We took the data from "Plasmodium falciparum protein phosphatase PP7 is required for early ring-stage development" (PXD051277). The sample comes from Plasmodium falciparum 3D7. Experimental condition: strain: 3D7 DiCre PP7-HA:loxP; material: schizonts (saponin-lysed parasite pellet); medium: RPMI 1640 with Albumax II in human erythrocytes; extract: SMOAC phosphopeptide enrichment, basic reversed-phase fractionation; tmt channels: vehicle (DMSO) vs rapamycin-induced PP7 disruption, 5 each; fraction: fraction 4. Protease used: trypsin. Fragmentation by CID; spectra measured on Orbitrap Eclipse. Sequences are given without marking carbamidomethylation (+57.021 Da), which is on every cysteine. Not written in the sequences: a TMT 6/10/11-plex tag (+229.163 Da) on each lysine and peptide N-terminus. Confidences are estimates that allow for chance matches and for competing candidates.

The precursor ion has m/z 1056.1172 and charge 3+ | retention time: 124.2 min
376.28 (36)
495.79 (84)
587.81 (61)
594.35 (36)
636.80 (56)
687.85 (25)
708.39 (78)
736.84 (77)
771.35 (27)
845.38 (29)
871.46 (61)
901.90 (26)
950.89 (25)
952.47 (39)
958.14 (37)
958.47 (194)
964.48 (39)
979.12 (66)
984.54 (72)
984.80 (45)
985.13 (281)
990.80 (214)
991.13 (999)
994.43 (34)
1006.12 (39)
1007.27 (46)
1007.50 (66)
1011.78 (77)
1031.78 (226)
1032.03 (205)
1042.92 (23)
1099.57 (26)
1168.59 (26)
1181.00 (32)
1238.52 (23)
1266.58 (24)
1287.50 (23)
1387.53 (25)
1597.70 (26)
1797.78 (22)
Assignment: KSSNDS[Phospho]DAES[Phospho]FNS[Phospho]DLYNSMK (confidence 85%); or KS[Phospho]SNDSDAES[Phospho]FNS[Phospho]DLYNSMK (confidence 5%); or KSS[Phospho]NDSDAES[Phospho]FNS[Phospho]DLYNSMK (confidence 5%)
Modified residues: phosphorylation on S6, phosphorylation on S10 and phosphorylation on S13
Molecular formula: C115[13C]12H202N28[15N]3O54P3S
Calculated mass: 3165.3261 Da
Precursor error: +1.2 ppm
Bond coverage: 10 of 19
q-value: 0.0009
Protein match: Uncharacterized protein (PF3D7_1466800, Q8IKG9)
Organism: Plasmodium falciparum
Order taken from the database: K1-D5, S6-D7, A8-E9, S10-N12, S18-M19
Assignments (top candidate): y1 = 376.28 | b5 2+ = 495.79 | b7-H3PO4 2+ = 587.81 | y3 = 594.35 | b7 2+ = 636.80 | b9-H3PO4 2+ = 687.85 | y4 = 708.39 | b9 2+ = 736.84 | b10-H3PO4 2+ = 771.35 | y5 = 871.46 | b12-H3PO4 2+ = 901.90 | b12 2+ = 950.89 | y6 = 984.54 | b14-H3PO4 2+ = 1042.92 | y7 = 1099.57 | y8-H3PO4 = 1168.59 | b16-H3PO4 2+ = 1181.00 | b19-NH3 2+ = 1387.53